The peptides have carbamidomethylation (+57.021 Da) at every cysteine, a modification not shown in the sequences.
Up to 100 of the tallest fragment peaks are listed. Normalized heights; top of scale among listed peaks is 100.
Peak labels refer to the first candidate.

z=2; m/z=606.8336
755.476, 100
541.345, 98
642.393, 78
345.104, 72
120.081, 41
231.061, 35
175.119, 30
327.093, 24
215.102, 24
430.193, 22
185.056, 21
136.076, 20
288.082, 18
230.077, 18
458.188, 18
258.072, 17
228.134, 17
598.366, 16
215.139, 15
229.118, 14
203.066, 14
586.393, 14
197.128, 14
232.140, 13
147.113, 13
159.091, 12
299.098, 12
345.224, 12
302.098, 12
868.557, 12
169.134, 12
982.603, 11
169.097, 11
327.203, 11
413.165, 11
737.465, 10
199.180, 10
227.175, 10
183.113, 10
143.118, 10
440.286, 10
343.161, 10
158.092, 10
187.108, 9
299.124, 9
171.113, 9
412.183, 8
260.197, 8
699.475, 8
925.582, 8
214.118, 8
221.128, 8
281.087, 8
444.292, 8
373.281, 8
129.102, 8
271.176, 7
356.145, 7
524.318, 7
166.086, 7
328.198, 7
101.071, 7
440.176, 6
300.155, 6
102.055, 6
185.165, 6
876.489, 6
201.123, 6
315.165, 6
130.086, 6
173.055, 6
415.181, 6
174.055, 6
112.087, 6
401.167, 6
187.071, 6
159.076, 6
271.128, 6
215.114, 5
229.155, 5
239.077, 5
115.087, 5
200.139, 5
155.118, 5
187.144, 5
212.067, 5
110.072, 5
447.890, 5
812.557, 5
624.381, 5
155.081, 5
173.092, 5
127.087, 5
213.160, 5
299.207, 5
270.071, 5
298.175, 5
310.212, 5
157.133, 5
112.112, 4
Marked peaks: 175.119 = y(1) +R, 232.140 = y(2) +G, 345.224 = y(3) +L, 444.292 = y(4) +V, 541.345 = y(5) +P, 642.393 = y(6) +T, 755.476 = y(7) +L, 868.557 = y(8) +L, 925.582 = y(9) +G, 982.603 = y(10) +G, 231.061 = b(2) +DD, 288.082 = b(3) +G, 345.104 = b(4) +G, 458.188 = b(5) +L, 158.092 = y(1)-17, 215.114 = y(2)-17, 328.198 = y(3)-17, 524.318 = y(5)-17, 624.381 = y(6)-18, 737.465 = y(7)-18, 270.071 = b(3)-18, 327.093 = b(4)-18, 440.176 = b(5)-18, 203.066 = a(2), 430.193 = a(5), 143.118 = GL-28 internal, 169.134 = PV-28 internal, 171.113 = GL internal, 173.055 = DG internal, 185.165 = VL-28 internal, 187.144 = LT-28 internal, 197.128 = PV internal, 199.180 = LL-28 internal, 213.160 = VL internal, 215.139 = LT internal, 227.175 = LL internal, 228.134 = GGL internal, 230.077 = DGG internal, 298.175 = TPV internal, 310.212 = PVL internal, 343.161 = DGGL internal, 112.087 = Imm-R-17
Peptide: DDGGLLTPVLGR
Conf.: very high, 99%
Modifications: none; Formula: C52H89N15O18; Theoretical neutral mass: 1211.6510 Da; Matched intensity: 60%; Bond coverage: 10 of 11; Measured neutral mass: 1211.653 Da

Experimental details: Species of origin: Synechococcus elongatus PCC 7942 = FACHB-805. Conditions of this sample: strain: PCC 7942; material: isolated thylakoid membranes; genotype: wild type; medium: BG11; treatment: growth light (40 µmol photons m-2 s-1); time: 14 days. Protease for the digest: trypsin. Source instrument: Q Exactive.